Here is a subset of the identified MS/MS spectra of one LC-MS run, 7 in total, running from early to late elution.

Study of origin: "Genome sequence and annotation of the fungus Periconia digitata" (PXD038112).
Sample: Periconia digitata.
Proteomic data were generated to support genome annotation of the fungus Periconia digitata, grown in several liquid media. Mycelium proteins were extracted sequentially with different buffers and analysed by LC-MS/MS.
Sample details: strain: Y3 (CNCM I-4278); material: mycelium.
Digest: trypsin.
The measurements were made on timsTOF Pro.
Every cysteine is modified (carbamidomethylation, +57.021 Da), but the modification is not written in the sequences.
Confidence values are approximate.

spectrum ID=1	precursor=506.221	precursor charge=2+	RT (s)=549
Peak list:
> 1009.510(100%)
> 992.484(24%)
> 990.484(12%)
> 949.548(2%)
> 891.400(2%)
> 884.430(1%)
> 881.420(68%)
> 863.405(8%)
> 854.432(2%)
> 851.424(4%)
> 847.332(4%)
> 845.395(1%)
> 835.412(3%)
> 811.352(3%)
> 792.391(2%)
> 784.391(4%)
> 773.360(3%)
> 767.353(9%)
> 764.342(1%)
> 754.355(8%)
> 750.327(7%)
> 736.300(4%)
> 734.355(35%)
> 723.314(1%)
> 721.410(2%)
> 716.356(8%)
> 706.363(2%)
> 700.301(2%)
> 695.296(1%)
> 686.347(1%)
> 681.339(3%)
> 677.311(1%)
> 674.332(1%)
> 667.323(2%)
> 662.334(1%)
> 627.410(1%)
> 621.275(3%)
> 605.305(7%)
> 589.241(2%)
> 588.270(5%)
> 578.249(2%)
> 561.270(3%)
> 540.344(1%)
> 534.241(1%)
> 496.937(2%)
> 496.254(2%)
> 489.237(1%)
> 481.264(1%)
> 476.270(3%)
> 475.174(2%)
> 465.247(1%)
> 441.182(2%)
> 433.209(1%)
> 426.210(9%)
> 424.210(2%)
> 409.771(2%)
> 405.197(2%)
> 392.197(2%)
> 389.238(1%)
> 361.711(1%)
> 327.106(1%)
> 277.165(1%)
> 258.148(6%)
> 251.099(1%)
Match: CPSYVEEK (probable)
Cleavages seen: 5 of 7
Residues the ladder does not order: Y4-V5, E7-K8
Peak annotations:
mz,ion
258.148,y2-H2O+
327.106,b3-H2O+
405.197,y3+
426.210,y7++
589.241,b5-H2O+
667.323,y5+
736.300,b6+
754.355,y6+
847.332,b7-H2O+
851.424,y7+

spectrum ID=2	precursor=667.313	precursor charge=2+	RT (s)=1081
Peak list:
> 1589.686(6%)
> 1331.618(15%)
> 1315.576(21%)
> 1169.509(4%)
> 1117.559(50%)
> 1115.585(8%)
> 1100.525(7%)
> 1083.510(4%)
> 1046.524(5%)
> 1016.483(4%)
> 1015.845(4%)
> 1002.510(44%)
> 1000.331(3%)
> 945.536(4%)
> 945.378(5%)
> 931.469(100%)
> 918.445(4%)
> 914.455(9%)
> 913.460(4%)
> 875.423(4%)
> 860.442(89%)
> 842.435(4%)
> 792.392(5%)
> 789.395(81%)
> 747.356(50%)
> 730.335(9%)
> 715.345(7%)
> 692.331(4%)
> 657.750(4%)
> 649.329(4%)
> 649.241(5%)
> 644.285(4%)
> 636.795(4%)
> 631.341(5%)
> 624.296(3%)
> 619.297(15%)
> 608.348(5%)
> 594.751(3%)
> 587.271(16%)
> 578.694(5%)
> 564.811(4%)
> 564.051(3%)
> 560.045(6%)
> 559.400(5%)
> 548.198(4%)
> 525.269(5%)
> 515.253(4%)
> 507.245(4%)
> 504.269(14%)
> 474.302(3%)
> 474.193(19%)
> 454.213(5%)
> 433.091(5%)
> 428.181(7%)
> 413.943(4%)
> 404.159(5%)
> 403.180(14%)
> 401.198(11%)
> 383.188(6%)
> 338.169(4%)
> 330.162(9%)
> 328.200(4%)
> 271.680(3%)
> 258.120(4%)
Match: SEWALQDTQQK (confident)
Cleavages seen: 6 of 10
Residues the ladder does not order: S1-E2, T8-K11
Peak annotations:
mz,ion
258.120,int WA
474.193,b4+
504.269,y4+
587.271,b5+
619.297,y5+
715.345,b6+
730.335,y6-NH3+
747.356,y6+
842.435,y7-H2O+
860.442,y7+
913.460,y8-H2O+
914.455,y8-NH3+
931.469,y8+
1100.525,y9-NH3+
1117.559,y9+
1169.509,b10-H2O+
Further peaks fit a co-eluting peptide: ESIAAAPSSELEK, 2+, precursor 666.33. Ions: b3+ 330.162, b4+ 401.198, y7+ 789.395, y11+ 1115.585

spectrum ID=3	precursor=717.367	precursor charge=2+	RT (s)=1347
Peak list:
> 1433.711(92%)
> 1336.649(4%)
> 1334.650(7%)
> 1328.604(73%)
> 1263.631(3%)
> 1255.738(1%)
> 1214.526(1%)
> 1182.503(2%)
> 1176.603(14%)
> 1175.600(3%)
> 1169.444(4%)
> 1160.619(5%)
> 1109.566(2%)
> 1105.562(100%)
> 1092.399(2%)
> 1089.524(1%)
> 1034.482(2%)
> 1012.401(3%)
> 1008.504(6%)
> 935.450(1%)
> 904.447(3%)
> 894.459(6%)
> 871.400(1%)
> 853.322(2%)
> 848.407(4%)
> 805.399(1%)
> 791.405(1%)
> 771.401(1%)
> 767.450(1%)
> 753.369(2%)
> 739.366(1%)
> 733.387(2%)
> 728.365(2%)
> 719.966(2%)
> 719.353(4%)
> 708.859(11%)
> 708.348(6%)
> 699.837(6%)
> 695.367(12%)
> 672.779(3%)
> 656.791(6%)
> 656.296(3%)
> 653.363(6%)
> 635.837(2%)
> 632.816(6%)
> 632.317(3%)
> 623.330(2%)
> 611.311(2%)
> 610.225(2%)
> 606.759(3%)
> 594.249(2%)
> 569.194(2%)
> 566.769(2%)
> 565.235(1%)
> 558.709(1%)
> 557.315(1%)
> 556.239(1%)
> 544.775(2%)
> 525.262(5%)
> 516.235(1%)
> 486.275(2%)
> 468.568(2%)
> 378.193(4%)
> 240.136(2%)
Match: VASAPNAQGLFSSGK (confident)
Cleavages seen: 10 of 14
Residues the ladder does not order: G9-L10, S12-K15
Peak annotations:
mz,ion
240.136,b3-H2O+
378.193,y4+
525.262,y5+
544.775,y11-NH3++
611.311,b7+
632.317,y13++
695.367,y7+
708.859,precursor-NH3++
739.366,b8+
894.459,y9+
1008.504,y10+
1105.562,y11+
1176.603,y12+
1263.631,y13+
1334.650,y14+

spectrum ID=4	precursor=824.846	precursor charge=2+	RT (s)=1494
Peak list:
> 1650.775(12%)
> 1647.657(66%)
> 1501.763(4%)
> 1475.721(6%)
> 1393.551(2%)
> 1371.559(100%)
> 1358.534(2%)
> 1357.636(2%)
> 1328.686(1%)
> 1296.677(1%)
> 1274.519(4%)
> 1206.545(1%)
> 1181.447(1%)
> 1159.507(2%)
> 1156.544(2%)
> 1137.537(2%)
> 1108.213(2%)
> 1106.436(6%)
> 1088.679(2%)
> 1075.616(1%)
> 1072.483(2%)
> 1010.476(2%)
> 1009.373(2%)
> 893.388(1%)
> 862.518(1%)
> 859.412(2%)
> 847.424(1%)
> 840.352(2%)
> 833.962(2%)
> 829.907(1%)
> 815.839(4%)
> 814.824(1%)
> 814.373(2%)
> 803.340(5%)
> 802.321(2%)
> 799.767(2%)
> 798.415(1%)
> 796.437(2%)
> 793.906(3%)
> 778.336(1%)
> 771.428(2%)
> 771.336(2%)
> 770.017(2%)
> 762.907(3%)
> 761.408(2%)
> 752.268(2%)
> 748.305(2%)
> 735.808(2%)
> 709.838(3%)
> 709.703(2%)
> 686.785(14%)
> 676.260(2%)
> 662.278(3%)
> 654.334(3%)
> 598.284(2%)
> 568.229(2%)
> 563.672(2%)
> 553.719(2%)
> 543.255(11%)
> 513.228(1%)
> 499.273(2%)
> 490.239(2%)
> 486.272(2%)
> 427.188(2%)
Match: GGYPPAPYYDDYDR (probable)
Cleavages seen: 5 of 13
Residues the ladder does not order: G1-Y3, P5-A6, Y8-D10, D11-R14
Peak annotations:
mz,ion
543.255,b6+
553.719,y8++
568.229,y4+
815.839,precursor-H2O++
1009.373,y7+
1106.436,y8+
1274.519,y10+
1371.559,y11+

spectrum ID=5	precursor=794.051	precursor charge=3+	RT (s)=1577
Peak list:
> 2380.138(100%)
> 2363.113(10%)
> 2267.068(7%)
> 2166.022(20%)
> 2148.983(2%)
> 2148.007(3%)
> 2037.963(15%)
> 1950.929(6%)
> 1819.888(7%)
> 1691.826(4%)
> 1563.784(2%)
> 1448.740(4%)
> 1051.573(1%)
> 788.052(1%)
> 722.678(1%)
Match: LTQSMQENPHYFVASNISVSK (probable)
Cleavages seen: 8 of 20
Residues the ladder does not order: E7-N8, P9-Y11, F12-K21
Peak annotations:
mz,ion
722.678,y19+++
788.052,precursor-H2O+++
1051.573,y10+
1448.740,y13+
1691.826,y15+
1819.888,y16+
1950.929,y17+
2037.963,y18+
2148.007,y19-H2O+
2148.983,y19-NH3+
2166.022,y19+
2267.068,y20+
2380.138,precursor+

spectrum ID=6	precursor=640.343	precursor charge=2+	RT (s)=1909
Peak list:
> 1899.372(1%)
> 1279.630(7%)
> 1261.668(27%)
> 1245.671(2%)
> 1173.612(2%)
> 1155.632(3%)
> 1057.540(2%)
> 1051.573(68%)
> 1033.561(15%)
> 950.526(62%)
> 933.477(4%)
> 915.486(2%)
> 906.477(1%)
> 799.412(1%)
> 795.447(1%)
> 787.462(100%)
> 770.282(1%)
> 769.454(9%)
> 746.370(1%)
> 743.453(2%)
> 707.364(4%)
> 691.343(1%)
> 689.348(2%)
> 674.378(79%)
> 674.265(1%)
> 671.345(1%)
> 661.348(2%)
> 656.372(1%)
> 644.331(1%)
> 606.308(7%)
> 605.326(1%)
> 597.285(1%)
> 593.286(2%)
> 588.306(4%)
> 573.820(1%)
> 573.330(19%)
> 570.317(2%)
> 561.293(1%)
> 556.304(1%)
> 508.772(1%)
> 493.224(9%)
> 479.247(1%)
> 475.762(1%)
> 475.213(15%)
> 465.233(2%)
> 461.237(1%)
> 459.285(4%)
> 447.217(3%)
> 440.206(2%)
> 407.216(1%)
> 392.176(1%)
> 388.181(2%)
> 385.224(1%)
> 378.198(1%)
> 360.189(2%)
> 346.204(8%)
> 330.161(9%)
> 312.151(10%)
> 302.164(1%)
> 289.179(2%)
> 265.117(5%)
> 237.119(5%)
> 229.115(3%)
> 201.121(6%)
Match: DITYLTNLGAAK (confident)
Cleavages seen: 8 of 11
Residues the ladder does not order: D1-I2, A10-K12
Peak annotations:
mz,ion
201.121,a2+
229.115,b2+
237.119,int TY-CO
265.117,int TY
289.179,y3+
302.164,a3+
312.151,b3-H2O+
330.161,b3+
346.204,y4+
360.189,int ITY-H2O
378.198,int ITY
385.224,y8-H2O++
459.285,y5+
465.233,a4+
475.213,b4-H2O+
475.762,y9++
479.247,int TYLT
493.224,b4+
556.304,y6-NH3+
573.330,y6+
573.820,y11-H2O++
588.306,b5-H2O+
606.308,b5+
656.372,y7-H2O+
674.378,y7+
689.348,b6-H2O+
707.364,b6+
769.454,y8-H2O+
787.462,y8+
933.477,y9-NH3+
950.526,y9+
1033.561,y10-H2O+
1051.573,y10+

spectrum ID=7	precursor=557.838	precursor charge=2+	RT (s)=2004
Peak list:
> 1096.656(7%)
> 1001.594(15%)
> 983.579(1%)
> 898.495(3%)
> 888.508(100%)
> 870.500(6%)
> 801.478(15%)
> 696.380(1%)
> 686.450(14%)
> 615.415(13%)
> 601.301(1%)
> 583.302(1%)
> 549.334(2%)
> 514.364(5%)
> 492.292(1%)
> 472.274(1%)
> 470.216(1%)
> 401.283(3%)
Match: LLSDATILLR (confident)
Cleavages seen: 7 of 9
Residues the ladder does not order: L8-R10
Peak annotations:
mz,ion
401.283,y3+
492.292,y9-H2O++
514.364,y4+
549.334,precursor-NH3++
583.302,b6-H2O+
615.415,y5+
686.450,y6+
696.380,b7-H2O+
801.478,y7+
870.500,y8-H2O+
888.508,y8+
983.579,y9-H2O+
1001.594,y9+